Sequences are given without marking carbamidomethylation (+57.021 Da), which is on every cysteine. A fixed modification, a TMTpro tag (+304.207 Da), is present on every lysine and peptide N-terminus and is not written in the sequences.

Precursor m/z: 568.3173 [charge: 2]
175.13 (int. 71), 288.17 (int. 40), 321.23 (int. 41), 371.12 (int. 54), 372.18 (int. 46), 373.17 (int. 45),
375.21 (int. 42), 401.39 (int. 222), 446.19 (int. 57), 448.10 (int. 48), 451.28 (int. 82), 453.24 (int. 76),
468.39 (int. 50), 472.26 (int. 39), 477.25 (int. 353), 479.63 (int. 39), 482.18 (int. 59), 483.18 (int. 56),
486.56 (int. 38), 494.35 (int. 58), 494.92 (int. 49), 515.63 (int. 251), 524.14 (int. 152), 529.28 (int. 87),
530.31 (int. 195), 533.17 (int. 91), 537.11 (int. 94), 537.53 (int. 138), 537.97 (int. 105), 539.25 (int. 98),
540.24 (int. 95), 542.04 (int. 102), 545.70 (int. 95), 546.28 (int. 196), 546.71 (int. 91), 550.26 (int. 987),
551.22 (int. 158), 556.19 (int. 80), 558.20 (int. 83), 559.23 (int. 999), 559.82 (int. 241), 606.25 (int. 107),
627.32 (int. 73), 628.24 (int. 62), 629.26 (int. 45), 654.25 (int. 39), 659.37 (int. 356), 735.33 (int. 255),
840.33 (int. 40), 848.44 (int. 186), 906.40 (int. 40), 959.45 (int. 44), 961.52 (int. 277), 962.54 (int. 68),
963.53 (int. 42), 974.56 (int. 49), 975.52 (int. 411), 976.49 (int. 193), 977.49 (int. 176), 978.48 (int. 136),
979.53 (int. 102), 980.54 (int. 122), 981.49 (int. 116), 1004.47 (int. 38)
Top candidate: GDEELLR (prob. 50%); else GDEEILR (prob. 50%)
Leucine and isoleucine cannot be told apart here.
Fragment ions (top candidate):
559.23: precursor-H2O²⁺
659.37: y5
477.25: b2
961.52: b6
735.33: b4
401.39: y3
530.31: y4
848.44: b5
606.25: b3
175.13: y1
962.54: b6 isotope
288.17: y2

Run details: The sample was taken from Streptomyces formicae. Conditions of this sample: material: whole-cell biomass; medium: SFM agar; time: 5 days growth. The protease here was trypsin. Fragmentation by CID; spectra measured on Orbitrap Eclipse. Low-resolution MS/MS; allow 0.5 m/z on fragment masses.